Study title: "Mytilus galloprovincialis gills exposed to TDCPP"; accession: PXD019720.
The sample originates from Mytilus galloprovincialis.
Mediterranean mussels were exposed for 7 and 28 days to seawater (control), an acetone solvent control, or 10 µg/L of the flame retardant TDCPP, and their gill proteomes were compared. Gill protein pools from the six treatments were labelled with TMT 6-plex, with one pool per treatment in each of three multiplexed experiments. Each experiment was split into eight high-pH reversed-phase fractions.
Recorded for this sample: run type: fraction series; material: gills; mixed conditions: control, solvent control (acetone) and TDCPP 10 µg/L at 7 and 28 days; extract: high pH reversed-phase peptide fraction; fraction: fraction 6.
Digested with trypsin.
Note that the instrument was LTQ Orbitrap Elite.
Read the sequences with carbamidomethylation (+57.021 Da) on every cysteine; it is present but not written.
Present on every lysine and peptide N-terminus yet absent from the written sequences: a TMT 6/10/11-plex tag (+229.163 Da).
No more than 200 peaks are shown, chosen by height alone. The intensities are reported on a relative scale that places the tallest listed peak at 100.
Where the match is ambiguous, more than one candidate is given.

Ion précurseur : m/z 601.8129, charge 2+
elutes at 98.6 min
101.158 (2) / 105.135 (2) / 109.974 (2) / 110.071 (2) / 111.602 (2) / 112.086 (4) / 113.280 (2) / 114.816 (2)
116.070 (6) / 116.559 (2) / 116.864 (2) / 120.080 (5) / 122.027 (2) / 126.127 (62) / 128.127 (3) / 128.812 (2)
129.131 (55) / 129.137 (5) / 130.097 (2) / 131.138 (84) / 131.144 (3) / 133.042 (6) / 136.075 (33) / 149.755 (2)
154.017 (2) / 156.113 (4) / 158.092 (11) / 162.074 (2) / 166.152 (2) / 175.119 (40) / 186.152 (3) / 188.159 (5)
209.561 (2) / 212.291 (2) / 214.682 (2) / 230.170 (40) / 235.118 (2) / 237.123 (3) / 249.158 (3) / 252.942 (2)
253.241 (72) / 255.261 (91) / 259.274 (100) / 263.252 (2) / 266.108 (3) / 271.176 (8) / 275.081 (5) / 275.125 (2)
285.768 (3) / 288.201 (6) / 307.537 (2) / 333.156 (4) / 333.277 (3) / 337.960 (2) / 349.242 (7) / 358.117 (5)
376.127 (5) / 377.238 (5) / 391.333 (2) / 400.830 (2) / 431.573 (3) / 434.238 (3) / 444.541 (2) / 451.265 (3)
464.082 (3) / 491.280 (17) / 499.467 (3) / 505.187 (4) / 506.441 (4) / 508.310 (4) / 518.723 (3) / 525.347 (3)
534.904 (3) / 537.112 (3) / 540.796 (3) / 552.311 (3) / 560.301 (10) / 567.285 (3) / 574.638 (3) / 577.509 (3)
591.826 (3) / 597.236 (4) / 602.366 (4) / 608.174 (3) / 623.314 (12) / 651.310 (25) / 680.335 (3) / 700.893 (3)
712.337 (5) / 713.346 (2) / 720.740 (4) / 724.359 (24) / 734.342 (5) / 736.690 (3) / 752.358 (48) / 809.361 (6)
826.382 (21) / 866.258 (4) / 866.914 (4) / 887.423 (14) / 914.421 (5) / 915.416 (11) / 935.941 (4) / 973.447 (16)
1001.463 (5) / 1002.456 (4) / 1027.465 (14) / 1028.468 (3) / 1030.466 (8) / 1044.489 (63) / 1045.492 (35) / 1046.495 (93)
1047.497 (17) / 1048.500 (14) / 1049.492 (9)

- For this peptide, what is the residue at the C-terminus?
  The residue is arginine (R).

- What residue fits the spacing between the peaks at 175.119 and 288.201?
  The interval measures 113.082 and matches leucine or isoleucine (L/I), residue mass 113.084.

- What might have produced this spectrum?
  {"FNCTYLR": 0.99}

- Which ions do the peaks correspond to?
  y1: 175.119
y2: 288.201
y3: 451.265
y4: 552.311
y5: 712.337
y6: 826.382
b1: 377.238
b2: 491.280
b3: 651.310
b4: 752.358
b5: 915.416
y1-NH3: 158.092
y2-NH3: 271.176
y3-NH3: 434.238
y6-NH3: 809.361
b4-H2O: 734.342
a1: 349.242
a3: 623.314
a4: 724.359
a5: 887.423
internal-NCT-H2O: 358.117
internal-NCT: 376.127
imm. R-NH3: 112.086
imm. F: 120.080
imm. C(cam): 133.042
imm. Y: 136.075
whole tag: 230.170
reporter: 126.127
reporter: 128.127
reporter: 129.131
reporter: 129.137
reporter: 131.138
reporter: 131.144
y5 M+1: 713.346

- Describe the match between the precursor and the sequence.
  The m/z should be 601.8131 in theory, so the error is -0.4 ppm.